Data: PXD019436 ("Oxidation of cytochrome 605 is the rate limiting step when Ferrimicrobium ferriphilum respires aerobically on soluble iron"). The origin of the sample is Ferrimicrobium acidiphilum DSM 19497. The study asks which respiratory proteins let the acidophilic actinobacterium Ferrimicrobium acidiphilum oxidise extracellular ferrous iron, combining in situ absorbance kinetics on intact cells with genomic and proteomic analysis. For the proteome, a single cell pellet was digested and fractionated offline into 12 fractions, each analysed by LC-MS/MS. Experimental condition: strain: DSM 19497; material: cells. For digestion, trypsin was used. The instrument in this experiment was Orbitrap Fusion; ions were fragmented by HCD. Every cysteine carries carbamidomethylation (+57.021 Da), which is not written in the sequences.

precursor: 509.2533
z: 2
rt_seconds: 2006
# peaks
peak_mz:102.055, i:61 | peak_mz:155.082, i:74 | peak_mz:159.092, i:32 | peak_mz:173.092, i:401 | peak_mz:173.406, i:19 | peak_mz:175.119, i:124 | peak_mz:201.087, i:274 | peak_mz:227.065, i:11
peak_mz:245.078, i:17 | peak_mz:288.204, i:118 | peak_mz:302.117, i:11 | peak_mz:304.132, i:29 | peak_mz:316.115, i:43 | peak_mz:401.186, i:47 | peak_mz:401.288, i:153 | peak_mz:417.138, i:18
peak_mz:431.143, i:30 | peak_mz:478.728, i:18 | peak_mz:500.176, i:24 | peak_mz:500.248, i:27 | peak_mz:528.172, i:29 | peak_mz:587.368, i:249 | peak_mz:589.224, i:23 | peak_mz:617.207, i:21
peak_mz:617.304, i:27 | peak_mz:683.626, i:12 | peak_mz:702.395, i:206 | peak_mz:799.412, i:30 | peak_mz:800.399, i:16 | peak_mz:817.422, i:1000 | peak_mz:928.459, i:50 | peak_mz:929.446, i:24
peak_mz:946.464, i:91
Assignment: AEDDWLIR, almost certain, 99%
Calculated mass: 1016.4927 Da
Precursor error: -0.7 ppm
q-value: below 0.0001
Protein: Aliphatic sulfonates import ATP-binding protein SsuB (ssuB, A0A0D8FTK3)
Location: 2-9
Taxon: Ferrimicrobium acidiphilum
Observed mass: 1016.492 Da
Annotated peaks: 102.055 immonium E | 159.092 immonium W | 173.092 a2 | 175.119 y1 | 201.087 b2 | 227.065 int ED-H2O | 245.078 int ED | 288.204 y2 | 316.115 b3 | 401.288 y3 | 417.138 int DDW | 431.143 b4 | 500.248 precursor-H2O++ | 587.368 y4 | 702.395 y5 | 799.412 y6-H2O | 800.399 y6-NH3 | 817.422 y6 | 928.459 y7-H2O | 929.446 y7-NH3 | 946.464 y7